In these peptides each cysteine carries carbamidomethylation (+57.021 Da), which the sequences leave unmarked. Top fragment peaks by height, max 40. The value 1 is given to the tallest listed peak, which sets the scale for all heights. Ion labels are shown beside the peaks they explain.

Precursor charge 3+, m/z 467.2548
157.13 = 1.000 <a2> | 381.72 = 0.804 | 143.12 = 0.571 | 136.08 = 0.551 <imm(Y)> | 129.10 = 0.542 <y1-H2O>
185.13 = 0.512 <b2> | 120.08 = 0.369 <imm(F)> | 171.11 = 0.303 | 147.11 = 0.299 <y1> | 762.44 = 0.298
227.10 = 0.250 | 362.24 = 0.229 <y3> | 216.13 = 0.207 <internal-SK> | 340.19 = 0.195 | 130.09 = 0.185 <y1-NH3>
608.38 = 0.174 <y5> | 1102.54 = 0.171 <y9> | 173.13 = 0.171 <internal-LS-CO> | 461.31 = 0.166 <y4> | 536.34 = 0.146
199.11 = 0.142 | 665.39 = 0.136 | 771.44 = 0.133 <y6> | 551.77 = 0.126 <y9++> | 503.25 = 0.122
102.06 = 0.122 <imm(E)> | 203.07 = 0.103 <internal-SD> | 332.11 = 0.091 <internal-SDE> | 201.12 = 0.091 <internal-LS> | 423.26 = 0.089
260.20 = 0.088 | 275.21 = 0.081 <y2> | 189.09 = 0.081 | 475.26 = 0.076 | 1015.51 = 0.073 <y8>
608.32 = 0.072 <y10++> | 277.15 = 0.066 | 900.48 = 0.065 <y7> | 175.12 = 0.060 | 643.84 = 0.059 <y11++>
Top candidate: IALSDEYFVSKK (0.99)
Molecular formula: C65H102N14O20 | Calculated monoisotopic mass: 1398.7395 Da | Precursor error: +2.2 ppm | Intensity explained: 62% | Cleavages seen: 11 of 11 | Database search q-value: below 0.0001 | Protein match: Citrate synthase (gltA, B6EHU9) | Protein positions: 346-357 | Measured neutral mass: 1398.743 Da | Stretches of unproven order: none
Probably mixed in: VAPELYLK, 2+, precursor 466.78. Ions: b2 171.11, y2 260.20, y3 423.26, y4 536.34, y5 665.39, y6 762.44

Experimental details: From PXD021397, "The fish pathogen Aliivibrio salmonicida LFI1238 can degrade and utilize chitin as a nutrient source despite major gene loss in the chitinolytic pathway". This one is from Aliivibrio salmonicida LFI1238. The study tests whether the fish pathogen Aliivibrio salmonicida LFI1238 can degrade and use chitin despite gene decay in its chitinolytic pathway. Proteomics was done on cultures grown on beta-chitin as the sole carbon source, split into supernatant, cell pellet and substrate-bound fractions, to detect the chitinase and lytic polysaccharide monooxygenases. Sample conditions: strain: LFI1238; medium: minimal medium with 1% beta-chitin as sole carbon source; time: mid-exponential phase. The protease used was trypsin. MS/MS on Q Exactive, fragmentation by HCD.